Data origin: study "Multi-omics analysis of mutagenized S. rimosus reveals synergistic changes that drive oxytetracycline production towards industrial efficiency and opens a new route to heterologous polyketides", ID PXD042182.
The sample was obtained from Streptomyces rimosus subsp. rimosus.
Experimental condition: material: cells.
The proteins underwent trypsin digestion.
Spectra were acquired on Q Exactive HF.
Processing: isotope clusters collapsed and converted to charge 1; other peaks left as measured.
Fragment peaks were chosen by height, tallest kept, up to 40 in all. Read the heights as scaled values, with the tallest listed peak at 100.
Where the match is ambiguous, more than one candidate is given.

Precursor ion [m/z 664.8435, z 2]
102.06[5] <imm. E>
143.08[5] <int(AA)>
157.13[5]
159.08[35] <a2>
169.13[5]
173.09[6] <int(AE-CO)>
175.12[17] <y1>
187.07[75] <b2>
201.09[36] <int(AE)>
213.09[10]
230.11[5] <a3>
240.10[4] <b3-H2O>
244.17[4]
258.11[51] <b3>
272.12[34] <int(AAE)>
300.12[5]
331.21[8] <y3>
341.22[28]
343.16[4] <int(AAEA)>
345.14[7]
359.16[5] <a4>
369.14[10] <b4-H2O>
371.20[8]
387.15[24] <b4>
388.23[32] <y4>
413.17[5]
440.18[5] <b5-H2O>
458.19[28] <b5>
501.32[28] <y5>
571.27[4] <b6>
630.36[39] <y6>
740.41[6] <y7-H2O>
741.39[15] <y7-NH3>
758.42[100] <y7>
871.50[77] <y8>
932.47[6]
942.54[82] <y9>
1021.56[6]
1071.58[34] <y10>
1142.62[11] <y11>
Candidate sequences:
1) DAAEAIQELGGVR	confident, 99%
PTMs: none; Chemical formula: C55H93N17O21; Calculated monoisotopic mass: 1327.6732 Da; Precursor mass error: -0.6 ppm; Explained intensity: 90%; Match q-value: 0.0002; Protein: Transketolase 2 (tktB, A0ABY3YVY9); Position in protein: 269-281; Species: Streptomyces rimosus; Order taken from the database: D1-A2, G11-V12